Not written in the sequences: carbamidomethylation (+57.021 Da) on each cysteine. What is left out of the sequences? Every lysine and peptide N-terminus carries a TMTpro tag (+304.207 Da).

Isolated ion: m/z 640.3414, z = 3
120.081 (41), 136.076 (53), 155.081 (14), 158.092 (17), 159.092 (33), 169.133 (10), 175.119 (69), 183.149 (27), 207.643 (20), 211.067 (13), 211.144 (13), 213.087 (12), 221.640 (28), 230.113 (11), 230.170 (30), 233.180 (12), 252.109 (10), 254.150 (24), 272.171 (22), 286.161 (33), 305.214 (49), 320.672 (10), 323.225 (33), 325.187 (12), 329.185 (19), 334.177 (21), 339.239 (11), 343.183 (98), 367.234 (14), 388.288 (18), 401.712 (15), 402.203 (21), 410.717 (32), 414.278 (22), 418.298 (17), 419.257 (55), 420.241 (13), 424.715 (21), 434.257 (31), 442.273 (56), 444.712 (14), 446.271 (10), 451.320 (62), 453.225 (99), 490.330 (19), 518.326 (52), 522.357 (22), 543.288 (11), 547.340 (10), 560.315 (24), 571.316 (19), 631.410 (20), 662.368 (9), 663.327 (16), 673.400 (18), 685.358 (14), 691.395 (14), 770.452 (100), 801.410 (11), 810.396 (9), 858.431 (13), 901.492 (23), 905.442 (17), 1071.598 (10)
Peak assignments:
y1 +R	175.119
y4 +GTL	446.271
y5 +N	560.315
y6 +L	673.400
y7 +P	770.452
y8 +M	901.492
y10 +GL	1071.598
b1 +H	442.273
b1²⁺	221.640
b2 +E	571.316
b2²⁺	286.161
b3 +N	685.358
b3²⁺	343.183
b4²⁺ +Y	424.715
b5 +G	905.442
b5²⁺	453.225
y1-NH3	158.092
y5-NH3	543.288
b3-H2O²⁺	334.177
b5-NH3²⁺	444.712
a1	414.278
PL-CO internal	183.149
PL internal	211.144
PLN internal	325.187
Y immonium	136.076
cleaved tag	305.214
Sequences that fit:
#1 HENYGLMPLNGTLR | 99%
PTMs: only the fixed ones | Formula: C78[13C]7H136N22[15N]2O24S | Calculated mass: 1918.0056 Da | Precursor error: -1.7 ppm | Protein match: Flavin-containing monooxygenase 3 (Fmo3, Q9EQ76) | Protein positions: 266-279 | Precursor neutral mass: 1918.002 Da

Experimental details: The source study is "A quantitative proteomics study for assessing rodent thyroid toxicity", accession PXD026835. Source organism: Rattus norvegicus. The sample: strain: Wistar (RjHan:WI), male; material: liver; fraction: 2. Protein digestion was performed with trypsin. MS2 spectra: HCD, acquired on Q Exactive HF.